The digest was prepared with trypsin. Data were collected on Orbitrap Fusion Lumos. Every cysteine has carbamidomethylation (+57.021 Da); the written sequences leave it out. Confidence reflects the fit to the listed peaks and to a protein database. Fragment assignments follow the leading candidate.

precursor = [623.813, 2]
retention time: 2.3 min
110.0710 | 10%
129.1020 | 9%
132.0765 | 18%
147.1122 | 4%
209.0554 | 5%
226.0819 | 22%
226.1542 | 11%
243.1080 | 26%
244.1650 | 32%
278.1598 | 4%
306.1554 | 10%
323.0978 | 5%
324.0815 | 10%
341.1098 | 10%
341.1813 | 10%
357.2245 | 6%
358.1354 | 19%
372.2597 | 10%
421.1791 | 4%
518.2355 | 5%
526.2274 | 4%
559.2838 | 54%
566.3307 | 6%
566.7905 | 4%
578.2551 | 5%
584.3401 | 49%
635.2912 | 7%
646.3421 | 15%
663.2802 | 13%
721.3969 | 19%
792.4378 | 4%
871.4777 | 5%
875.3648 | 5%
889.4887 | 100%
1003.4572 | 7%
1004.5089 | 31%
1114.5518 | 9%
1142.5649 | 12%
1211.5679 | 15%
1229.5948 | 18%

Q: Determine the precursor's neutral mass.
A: Mass (neutral) 1245.611 Da, computed as (m/z − 1.00728) × 2.

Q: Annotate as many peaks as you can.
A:
* 147.1122 = y_1 +K
* 244.1650 = y_2 +P
* 372.2597 = y_3 +K
* 584.3401 = y_5 +PD
* 721.3969 = y_6 +H
* 792.4378 = y_7 +A
* 889.4887 = y_8 +P
* 1004.5089 = y_9 +D
* 566.7905 = y_10^2+ +Q
* 243.1080 = b_2 +NQ
* 358.1354 = b_3 +D
* 526.2274 = b_5 +PA
* 663.2802 = b_6 +H
* 875.3648 = b_8 +PD
* 1003.4572 = b_9 +K
* 129.1020 = y_1-H2O
* 226.1542 = y_2-H2O
* 566.3307 = y_5-H2O
* 871.4777 = y_8-H2O
* 1114.5518 = y_10-H2O
* 226.0819 = b_2-NH3
* 341.1098 = b_3-NH3
* 635.2912 = a_6
* 306.1554 = internal PAH
* 341.1813 = internal PDK
* 421.1791 = internal DPAH
* 518.2355 = internal PAHPD
* 110.0710 = immonium H

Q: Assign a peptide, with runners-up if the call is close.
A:
1) NQDPAHPDKPK	very high, 99%

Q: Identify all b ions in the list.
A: b2, b3, b5, b6, b8 and b9.

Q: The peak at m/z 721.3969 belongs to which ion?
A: m/z 721.3969 is labelled y_6, which refers to the last 6 residues (HPDKPK), charge 1+.

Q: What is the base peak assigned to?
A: m/z 889.4887 = y_8; the last 8 residues (PAHPDKPK), charge 1+.